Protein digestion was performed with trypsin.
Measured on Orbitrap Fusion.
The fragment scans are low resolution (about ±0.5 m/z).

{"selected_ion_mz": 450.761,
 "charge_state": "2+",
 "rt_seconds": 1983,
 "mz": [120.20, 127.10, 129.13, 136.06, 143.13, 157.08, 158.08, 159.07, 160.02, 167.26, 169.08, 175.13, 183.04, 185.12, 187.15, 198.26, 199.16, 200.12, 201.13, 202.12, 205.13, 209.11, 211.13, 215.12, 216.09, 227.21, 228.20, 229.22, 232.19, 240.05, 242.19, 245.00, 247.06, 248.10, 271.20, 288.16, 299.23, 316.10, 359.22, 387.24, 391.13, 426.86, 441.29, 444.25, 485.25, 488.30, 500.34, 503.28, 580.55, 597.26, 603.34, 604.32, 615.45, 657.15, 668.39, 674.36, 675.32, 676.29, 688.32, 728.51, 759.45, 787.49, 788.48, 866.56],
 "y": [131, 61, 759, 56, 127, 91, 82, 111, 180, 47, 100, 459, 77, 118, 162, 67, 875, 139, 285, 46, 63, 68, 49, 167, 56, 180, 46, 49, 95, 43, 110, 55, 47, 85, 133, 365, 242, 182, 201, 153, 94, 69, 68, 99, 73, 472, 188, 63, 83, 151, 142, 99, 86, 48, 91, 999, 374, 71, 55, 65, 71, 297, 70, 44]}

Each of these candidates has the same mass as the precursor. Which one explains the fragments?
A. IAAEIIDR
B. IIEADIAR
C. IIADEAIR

It is C, IIADEAIR. b and y ions matched to peaks: 3 for A, 6 for B and 9 for C.

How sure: confident
Identified fragments:
- y(1), 175.13
- y(2), 288.16
- y(3), 359.22
- y(4), 488.30
- y(5), 603.34
- y(6), 674.36
- y(7), 787.49
- b(2), 227.21
- y(1)-H2O, 157.08
- y(2)-NH3, 271.20
- b(2)-H2O, 209.11
- a(2), 199.16
- y(6) isotope, 675.32
- y(7) isotope, 788.48